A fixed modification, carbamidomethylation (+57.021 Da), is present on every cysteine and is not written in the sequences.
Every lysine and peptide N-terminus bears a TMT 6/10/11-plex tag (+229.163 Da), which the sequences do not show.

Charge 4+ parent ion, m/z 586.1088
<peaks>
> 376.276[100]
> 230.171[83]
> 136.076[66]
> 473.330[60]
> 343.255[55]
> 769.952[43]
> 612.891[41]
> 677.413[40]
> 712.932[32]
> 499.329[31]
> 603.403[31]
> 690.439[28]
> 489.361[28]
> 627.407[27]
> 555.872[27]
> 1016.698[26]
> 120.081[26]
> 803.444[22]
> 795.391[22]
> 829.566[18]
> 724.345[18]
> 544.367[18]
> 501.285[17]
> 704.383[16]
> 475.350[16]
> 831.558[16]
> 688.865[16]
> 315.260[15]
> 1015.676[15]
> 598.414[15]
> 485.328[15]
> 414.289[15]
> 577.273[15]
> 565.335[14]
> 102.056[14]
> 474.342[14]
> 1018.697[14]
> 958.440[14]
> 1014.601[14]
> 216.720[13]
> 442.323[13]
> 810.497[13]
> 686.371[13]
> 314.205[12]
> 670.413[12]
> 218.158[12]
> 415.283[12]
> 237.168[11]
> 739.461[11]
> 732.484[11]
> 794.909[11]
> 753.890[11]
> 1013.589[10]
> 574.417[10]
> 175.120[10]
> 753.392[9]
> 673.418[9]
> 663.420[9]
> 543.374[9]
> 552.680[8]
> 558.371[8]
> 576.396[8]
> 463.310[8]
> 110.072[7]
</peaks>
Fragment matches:
- 376.276: y1 +K
- 489.361: y2 +L
- 603.403: y3 +N
- 690.439: y4 +S
- 343.255: b1 +L
- 829.566: b3 +KE
- 415.283: b3++
- 499.329: b5++ +PA
- 555.872: b6++ +L
- 612.891: b7++ +N
- 677.413: b8++ +E
- 712.932: b9++ +A
- 769.952: b10++ +N
- 673.418: y4-NH3
- 315.260: a1
- 102.056: Imm-E
- 230.171: tag ion
Potential peptides:
1. LKEPALNEANLSNLK (0.99)
Modified residues: only the fixed ones
Theoretical neutral mass: 2340.3985 Da
Bonds covered: 12 of 14
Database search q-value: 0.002
Organism: Rattus norvegicus
Neutral mass: 2340.406 Da
Termini: one end was not made by the enzyme
Order not shown by the fragments: K2-E3, P4-A5

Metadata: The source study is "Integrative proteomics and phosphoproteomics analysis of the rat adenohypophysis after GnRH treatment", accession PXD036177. Sample species: Rattus norvegicus. The proteins underwent trypsin digestion. The instrument in this experiment was Q Exactive HF; ions were fragmented by HCD.